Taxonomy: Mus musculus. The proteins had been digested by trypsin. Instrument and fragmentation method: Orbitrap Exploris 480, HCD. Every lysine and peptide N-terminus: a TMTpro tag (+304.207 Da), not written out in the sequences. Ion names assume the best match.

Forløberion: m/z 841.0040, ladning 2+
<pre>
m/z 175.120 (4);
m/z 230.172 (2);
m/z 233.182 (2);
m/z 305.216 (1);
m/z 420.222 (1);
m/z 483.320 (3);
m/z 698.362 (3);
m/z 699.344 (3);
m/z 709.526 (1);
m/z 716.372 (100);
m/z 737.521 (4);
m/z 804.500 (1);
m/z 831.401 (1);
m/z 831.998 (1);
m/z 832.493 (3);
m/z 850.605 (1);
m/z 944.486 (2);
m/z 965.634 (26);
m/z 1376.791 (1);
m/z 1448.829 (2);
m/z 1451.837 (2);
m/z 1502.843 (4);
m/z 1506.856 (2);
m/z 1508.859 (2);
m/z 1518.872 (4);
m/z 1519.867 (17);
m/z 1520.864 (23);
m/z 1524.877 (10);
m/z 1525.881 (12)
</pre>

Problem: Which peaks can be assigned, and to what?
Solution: 175.120 y1, 420.222 y4, 716.372 y7, 831.401 y8, 944.486 y9, 737.521 b1, 850.605 b2, 965.634 b3, 698.362 y7-H2O, 699.344 y7-NH3, 709.526 a1, 831.998 prec-H2O^2, 832.493 prec-NH3^2, 305.216 cleaved tag

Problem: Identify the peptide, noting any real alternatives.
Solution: KLDPAQSASR - confident

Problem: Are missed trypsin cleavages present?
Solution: The sequence shows 1: after K1.

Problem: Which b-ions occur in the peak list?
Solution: b1, b2 and b3.

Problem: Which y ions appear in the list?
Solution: y1, y4, y7, y8 and y9.

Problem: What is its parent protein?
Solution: Spectrin alpha chain, non-erythrocytic 1 (Sptan1, P16546), residues 1023 to 1032.